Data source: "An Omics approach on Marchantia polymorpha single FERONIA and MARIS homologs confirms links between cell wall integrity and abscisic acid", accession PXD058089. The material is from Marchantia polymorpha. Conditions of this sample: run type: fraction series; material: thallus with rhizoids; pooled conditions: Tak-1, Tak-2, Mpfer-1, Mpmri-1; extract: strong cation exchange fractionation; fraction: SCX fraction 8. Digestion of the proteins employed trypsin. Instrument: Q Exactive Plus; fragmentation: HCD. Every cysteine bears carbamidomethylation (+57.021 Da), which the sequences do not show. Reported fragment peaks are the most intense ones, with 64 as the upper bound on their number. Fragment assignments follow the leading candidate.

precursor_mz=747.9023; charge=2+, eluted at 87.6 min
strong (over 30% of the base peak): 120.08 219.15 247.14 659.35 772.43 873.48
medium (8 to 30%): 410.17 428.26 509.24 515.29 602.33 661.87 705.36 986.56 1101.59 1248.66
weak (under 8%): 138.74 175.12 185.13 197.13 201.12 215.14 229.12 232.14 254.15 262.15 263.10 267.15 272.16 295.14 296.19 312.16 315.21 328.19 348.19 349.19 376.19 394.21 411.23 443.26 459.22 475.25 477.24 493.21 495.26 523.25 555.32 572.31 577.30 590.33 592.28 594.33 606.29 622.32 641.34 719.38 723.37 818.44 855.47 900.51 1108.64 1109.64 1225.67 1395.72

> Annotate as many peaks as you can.
659.35 y7; 873.48 y9; 247.14 b2; 219.15 a2; 772.43 y8; 120.08 F immonium; 1248.66 y12; 509.24 b4; 1101.59 y11; 410.17 int FFD; 602.33 y6; 986.56 y10; 428.26 y4; 515.29 y5; 705.36 b6-H2O; 263.10 int FD; 376.19 int FDI; 523.25 int FFDI; 594.33 a5; 394.21 b3; 723.37 b6; 232.14 y2; 622.32 b5; 295.14 int FF; 267.15 int FF-CO; 175.12 y1; 411.23 y4-NH3; 254.15 int PVG; 215.14 int IT; 477.24 int FDIT; 272.16 int TIG; 197.13 int PV; 201.12 int DI-CO; 818.44 b7-H2O; 641.34 y7-H2O; 229.12 int DI; 855.47 y9-H2O; 1395.72 y13

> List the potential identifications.
VFFDITIGSSPVGR
Posterior probability: 0.99

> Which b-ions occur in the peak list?
b2, b3, b4, b5 and b6.